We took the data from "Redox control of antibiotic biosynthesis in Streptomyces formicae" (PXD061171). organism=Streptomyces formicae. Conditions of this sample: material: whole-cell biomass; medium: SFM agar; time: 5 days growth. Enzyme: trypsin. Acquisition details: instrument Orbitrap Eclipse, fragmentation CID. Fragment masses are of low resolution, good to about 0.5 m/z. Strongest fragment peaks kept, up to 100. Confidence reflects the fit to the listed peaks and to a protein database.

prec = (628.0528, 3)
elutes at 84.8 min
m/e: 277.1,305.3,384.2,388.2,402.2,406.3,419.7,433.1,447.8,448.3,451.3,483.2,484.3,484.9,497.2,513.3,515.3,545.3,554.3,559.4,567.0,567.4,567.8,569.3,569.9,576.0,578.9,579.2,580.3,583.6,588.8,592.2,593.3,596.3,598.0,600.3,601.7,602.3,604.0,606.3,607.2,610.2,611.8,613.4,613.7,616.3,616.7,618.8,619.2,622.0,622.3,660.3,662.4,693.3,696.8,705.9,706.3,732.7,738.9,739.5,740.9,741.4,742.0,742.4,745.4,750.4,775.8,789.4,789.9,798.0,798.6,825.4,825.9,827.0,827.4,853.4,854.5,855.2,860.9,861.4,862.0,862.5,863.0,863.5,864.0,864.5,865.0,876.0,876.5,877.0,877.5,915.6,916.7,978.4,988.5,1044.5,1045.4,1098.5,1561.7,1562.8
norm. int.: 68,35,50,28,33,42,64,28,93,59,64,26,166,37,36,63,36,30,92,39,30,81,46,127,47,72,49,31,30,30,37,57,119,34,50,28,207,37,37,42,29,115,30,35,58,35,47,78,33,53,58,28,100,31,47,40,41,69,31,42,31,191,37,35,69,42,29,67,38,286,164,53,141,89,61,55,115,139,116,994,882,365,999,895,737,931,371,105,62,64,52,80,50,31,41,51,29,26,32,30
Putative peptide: (tmtpro)-TK(tmtpro)EGLWSALLR
Confidence in the match: 90%
Molecular formula: C74[13C]14H146N18[15N]4O22 | Calculated mass: 1881.1333 Da | Precursor mass error: +1.7 ppm | Bond coverage: 8 of 10 | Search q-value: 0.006
Fragment annotation: y(5) at 559.4, y(6) +W at 745.4, y(8) +GL at 915.6, y(9) +E at 1044.5, b(1) +(tmtpro)-T at 406.3, b(3)²⁺ +K(tmtpro)E at 484.3, b(5)²⁺ +GL at 569.3, b(6)²⁺ +W at 662.4, b(8)²⁺ +SA at 741.4, b(9)²⁺ +L at 798.0, b(10)²⁺ +L at 854.5, y(8)+i at 916.7, y(9)+i at 1045.4